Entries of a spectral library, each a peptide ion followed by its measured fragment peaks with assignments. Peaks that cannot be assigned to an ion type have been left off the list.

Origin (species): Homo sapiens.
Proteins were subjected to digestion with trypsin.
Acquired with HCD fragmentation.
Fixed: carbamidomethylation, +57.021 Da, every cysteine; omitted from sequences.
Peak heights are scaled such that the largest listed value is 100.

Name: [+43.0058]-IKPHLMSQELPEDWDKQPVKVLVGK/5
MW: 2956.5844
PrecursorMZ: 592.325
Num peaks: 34
129.102 100 a1
130.086 8 y1-NH3
147.113 9 y1
159.092 11 imm. W
199.108 9 int PE-CO
204.134 24 y2
216.098 9 int SQ
227.102 9 int PE
235.119 17 int PH
244.130 9 int DK
303.203 18 y3
322.229 8 y6(2+)
342.128 24 int PED
345.141 12 int SQE
416.286 18 y4
420.288 10 y8(2+)
479.243 9 int PHLM
489.763 10 b8(2+)
515.354 12 y5
519.305 8 b4
548.364 8 y10(2+)
554.284 22 b9(2+)
579.986 32 y15(3+)
605.880 8 y11(2+)
636.445 13 int PVKVLV
643.234 15 int PEDWD
643.448 15 y6
698.915 9 y12(2+)
820.951 14 y14(2+)
839.570 36 y8
869.477 54 y15(2+)
967.624 9 y9
990.546 7 y17(2+)
1095.718 9 y10
Chance of being right: 0.99

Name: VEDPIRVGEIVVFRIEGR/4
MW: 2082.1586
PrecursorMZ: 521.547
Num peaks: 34
120.080 1 imm. F
175.118 3 y1
201.123 19 a2
227.065 1 int ED-H2O
229.118 7 b2
232.140 10 y2
245.075 1 int ED
344.142 2 b3
361.181 1 y3
367.243 1 int PIR
438.754 1 y7(2+)
474.265 3 y4
488.287 2 y8(2+)
510.632 2 y13(3+)
544.830 5 y9(2+)
548.328 2 y14(3+)
548.662 2 y14(3+) iso1
575.004 5 b15(3+)
575.338 6 b15(3+) iso1
580.678 100 y15(3+)
613.345 4 y5-NH3
619.020 19 y16(3+)
637.861 5 y11(2+)
652.375 3 int PIRVGE
662.034 27 y17(3+)
687.395 5 y12(2+)
687.897 5 y12(2+) iso1
756.934 5 y13-NH3(2+)
760.408 6 y6-NH3
813.473 2 y14-NH3(2+)
813.976 2 y14-NH3(2+) iso1
859.475 6 y7-NH3
861.999 1 b15(2+)
958.542 1 y8-NH3
Chance of being right: 0.99

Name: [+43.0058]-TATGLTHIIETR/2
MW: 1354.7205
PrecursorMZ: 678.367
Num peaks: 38
145.061 14 b1
145.097 18 int AT-CO
173.092 19 int AT
175.119 22 y1
198.087 52 b2-H2O
239.114 18 int TH
251.150 8 int HI
259.140 8 y2-NH3
272.161 7 int TGL
276.167 75 y2
289.151 7 a3
299.135 25 b3-H2O
317.147 12 b3
352.198 12 int LTH
356.157 55 b4-H2O
374.167 16 b4
384.722 27 y6(2+)
405.209 24 y3
426.237 7 y7-H2O(2+)
435.245 19 y7(2+)
487.252 7 b5
491.788 6 y8(2+)
518.294 65 y4
520.299 18 y9(2+)
561.817 10 y10-H2O(2+)
570.822 28 y10(2+)
597.336 6 y11-H2O(2+)
606.343 15 y11(2+)
631.378 62 y5
669.855 7 precursor-NH3(2+)
707.349 7 b7-H2O
725.360 8 b7
768.437 77 y6
869.484 100 y7
982.566 18 y8
1039.590 77 y9
1140.639 38 y10
1211.675 9 y11
Chance of being right: 0.99